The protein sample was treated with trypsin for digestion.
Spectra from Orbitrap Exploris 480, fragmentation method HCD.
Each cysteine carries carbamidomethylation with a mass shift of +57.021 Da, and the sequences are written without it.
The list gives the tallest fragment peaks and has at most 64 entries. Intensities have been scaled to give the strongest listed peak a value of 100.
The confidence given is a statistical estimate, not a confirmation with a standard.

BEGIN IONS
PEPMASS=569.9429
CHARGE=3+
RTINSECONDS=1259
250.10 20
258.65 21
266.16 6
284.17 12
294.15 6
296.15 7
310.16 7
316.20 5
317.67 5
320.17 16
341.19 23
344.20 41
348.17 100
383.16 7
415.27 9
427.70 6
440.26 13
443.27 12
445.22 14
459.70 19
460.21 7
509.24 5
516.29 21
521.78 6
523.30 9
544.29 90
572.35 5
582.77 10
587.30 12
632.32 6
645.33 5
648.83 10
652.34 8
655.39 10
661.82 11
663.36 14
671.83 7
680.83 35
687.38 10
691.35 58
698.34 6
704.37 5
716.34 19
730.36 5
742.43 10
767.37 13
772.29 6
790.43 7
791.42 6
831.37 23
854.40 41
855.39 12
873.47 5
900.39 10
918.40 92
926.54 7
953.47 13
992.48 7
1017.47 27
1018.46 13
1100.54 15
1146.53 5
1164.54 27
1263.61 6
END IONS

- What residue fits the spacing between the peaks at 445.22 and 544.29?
  The interval measures 99.07 and matches valine (V), residue mass 99.07.

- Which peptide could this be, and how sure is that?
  {"(-17.03)-QHVPVFVSDEM(+15.99)VGHK": 0.99}

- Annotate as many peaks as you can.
  284.17: y2, 341.19: y3, 440.26: y4, 587.30: y5, 294.15: y5++, 716.34: y6, 831.37: y7, 918.40: y8, 459.70: y8++, 1017.47: y9, 509.24: y9++, 1164.54: y10, 582.77: y10++, 1263.61: y11, 680.83: y12++, 730.36: y13++, 348.17: b3, 445.22: b4, 544.29: b5, 691.35: b6, 790.43: b7, 992.48: b9, 266.16: y2-H2O, 523.30: y5-CH4SO, 652.34: y6-CH4SO, 698.34: y6-H2O, 767.37: y7-CH4SO, 854.40: y8-CH4SO, 900.39: y8-H2O, 427.70: y8-CH4SO++, 1100.54: y10-CH4SO, 1146.53: y10-H2O, 648.83: y12-CH4SO++, 671.83: y12-H2O++, 320.17: a3, 516.29: a5, 344.20: internal PVF, 443.27: internal VPVF, 645.33: internal PVFVSD

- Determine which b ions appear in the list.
  b3, b4, b5, b6, b7 and b9.

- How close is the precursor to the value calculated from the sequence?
  The m/z should be 569.9435 in theory, so the error is -1.0 ppm.

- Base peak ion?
  m/z 348.17 = b3; the first 3 residues (QHV), charge 1+.